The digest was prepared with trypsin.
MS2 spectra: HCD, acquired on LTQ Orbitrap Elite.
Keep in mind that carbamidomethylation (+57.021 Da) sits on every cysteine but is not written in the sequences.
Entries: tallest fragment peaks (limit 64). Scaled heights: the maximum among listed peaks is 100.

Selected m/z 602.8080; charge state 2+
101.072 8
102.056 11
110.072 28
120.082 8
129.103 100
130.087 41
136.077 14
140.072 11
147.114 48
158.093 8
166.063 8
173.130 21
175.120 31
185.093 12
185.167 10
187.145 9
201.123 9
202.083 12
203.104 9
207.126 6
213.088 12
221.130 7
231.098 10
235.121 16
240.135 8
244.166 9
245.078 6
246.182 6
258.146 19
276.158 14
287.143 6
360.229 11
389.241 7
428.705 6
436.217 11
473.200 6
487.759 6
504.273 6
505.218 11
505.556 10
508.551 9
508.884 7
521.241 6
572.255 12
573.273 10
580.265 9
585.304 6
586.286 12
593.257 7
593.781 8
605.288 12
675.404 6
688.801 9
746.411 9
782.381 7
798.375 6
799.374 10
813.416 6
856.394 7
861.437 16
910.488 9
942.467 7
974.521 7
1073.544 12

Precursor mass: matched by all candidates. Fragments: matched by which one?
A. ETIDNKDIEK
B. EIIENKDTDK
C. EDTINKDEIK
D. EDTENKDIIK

A fits best. The counts of b and y ions that match are 9 for A, 1 for B, 5 for C and 2 for D.

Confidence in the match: confident, 99%
Fragment assignments:
- 102.056: a1
- 129.103: y1-18
- 130.087: y1-17
- 147.114: y1
- 203.104: a2
- 213.088: b2-18
- 231.098: b2
- 258.146: y2-18
- 276.158: y2
- 389.241: y3
- 473.200: internal-DNKD
- 487.759: y8(2+)
- 504.273: y4
- 521.241: b9-17(2+)
- 746.411: y6
- 798.375: b7-18
- 861.437: y7
- 974.521: y8